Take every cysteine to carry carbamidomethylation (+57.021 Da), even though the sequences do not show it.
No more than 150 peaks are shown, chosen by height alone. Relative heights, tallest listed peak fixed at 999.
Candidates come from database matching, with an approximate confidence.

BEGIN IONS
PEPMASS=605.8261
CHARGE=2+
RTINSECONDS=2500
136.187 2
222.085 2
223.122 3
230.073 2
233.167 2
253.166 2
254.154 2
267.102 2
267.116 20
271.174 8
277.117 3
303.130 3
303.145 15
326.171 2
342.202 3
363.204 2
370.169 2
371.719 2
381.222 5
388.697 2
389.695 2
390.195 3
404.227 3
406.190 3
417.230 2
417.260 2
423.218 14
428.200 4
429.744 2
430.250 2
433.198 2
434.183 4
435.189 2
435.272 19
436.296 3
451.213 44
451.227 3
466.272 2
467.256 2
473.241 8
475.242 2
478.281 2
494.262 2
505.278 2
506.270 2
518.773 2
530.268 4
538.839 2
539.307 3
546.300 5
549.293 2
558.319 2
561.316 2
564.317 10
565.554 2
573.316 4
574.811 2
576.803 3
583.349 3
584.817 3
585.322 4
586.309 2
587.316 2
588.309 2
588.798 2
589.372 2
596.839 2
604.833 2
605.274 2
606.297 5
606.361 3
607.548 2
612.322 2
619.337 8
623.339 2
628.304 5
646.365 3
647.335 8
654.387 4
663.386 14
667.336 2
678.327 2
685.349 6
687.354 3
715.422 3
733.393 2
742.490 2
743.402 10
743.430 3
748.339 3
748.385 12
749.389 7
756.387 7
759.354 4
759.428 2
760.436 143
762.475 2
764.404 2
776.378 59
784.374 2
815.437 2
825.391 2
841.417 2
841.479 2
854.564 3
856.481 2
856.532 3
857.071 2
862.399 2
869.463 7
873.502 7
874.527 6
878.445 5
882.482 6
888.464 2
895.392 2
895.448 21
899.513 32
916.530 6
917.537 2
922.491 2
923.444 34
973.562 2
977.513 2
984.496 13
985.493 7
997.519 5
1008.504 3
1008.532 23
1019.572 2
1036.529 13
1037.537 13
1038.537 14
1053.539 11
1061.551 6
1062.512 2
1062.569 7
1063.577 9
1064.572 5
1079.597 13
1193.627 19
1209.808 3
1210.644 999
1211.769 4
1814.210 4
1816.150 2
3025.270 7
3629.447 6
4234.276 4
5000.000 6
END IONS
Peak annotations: 1210.644 = precursor; 760.436 = y6; 776.378 = b6; 451.213 = b3; 923.444 = b7; 899.513 = y7-NH3; 1008.532 = a8; 895.448 = a7; 267.116 = a2; 435.272 = y3; 663.386 = y5; 423.218 = a3; 1038.537 = b8 M+2; 1037.537 = b8 M+1; 1079.597 = y8; 1036.529 = b8; 748.385 = a6; 564.317 = y4; 743.402 = y6-NH3; 1063.577 = y8-NH3 M+1; 619.337 = a5; 473.241 = internal PVEF; 271.174 = y2-NH3; 647.335 = b5; 1062.569 = y8-NH3; 749.389 = a6 M+1; 916.530 = y7; 546.300 = y4-H2O; 1064.572 = y8-NH3 M+2; 759.354 = b6-NH3; 434.183 = b3-NH3; 371.719 = y6-H2O²⁺; 417.260 = y3-H2O; 518.773 = b8²⁺; 388.697 = b6²⁺; 917.537 = y7 M+1; 326.171 = internal PVE; 435.189 = b3-NH3 M+1; 433.198 = b3-H2O
Suggested sequence: MYRPVEFLR
Probability: 99%
Other possibilities: nothing close
Mods: none
Molecular formula: C56H87N15O13S
Calculated mass: 1209.6328 Da
Bond coverage: 8 of 8
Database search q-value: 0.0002
Measured neutral mass: 1209.638 Da
Order not shown by the fragments: none

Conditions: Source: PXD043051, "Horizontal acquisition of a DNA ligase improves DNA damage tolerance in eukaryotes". In terms of species, the sample is from Adineta vaga. Sample conditions: material: whole animal soluble protein extract. Proteolysis: trypsin. For these measurements the instrument was timsTOF Pro.